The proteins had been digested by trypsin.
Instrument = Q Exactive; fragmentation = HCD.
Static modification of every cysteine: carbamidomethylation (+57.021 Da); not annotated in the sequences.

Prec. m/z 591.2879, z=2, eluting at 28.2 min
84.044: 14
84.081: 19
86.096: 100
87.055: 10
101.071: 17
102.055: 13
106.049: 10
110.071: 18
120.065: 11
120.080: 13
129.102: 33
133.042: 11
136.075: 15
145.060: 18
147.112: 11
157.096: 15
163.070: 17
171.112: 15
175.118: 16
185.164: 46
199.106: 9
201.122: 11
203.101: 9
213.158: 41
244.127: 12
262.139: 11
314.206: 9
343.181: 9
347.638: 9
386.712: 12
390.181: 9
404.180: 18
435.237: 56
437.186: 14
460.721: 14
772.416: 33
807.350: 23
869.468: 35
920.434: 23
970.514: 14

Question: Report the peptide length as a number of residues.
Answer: A total of 11 residues.

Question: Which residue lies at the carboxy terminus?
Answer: Serine, i.e. S.

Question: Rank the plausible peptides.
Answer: GHNQPCLLVGS (prob. 99%)

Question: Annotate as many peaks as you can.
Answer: 106.049 y1 +S; 163.070 y2 +G; 262.139 y3 +V; 437.186 b4; 347.638 b6²⁺ +PC; 807.350 b7 +L; 404.180 b7²⁺; 920.434 b8 +L; 460.721 b8²⁺; 145.060 y2-H2O; 244.127 y3-H2O; 84.044 imm(Q-NH3); 86.096 imm(L/I); 87.055 imm(N); 101.071 imm(Q); 110.071 imm(H); 133.042 imm(C(cam))

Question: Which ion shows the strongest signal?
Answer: m/z 86.096 represents imm(L/I), namely the immonium ion of leucine or isoleucine.